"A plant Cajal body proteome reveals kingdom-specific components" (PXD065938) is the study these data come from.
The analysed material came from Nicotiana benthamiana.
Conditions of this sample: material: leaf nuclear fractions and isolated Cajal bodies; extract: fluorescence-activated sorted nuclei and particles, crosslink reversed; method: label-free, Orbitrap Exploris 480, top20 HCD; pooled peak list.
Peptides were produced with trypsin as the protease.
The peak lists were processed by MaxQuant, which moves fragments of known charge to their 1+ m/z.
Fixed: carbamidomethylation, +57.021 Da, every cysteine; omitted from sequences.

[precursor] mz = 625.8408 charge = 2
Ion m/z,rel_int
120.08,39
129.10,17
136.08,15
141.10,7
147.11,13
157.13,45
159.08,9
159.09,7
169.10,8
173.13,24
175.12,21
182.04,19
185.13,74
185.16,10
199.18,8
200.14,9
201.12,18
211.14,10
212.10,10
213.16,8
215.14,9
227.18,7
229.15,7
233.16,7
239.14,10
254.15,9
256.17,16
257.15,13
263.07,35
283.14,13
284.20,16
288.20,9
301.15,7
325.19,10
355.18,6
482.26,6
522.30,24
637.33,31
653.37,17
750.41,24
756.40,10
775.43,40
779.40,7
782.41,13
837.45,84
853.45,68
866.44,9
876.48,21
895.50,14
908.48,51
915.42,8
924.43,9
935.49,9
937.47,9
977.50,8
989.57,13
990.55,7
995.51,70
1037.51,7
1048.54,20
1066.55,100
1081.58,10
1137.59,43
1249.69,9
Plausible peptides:
1) IAASASIDSFIR	confident
Calculated monoisotopic mass: 1249.6667 Da | Mass error: +0.3 ppm | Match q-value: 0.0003 | Observed mass: 1249.667 Da | Order taken from the database: S9-F10
Interpreted peaks: immonium F = 120.08 | a2 = 157.13 | AS internal = 159.08 | SI-CO internal = 173.13 | y1 = 175.12 | b2 = 185.13 | SI internal = 201.12 | b3 = 256.17 | y2 = 288.20 | AASA internal = 301.15 | b4-H2O = 325.19 | y4 = 522.30 | y5 = 637.33 | y6 = 750.41 | y7 = 837.45 | y8 = 908.48 | y9-H2O = 977.50 | y9 = 995.51 | y10-H2O = 1048.54 | y10 = 1066.55 | y11 = 1137.59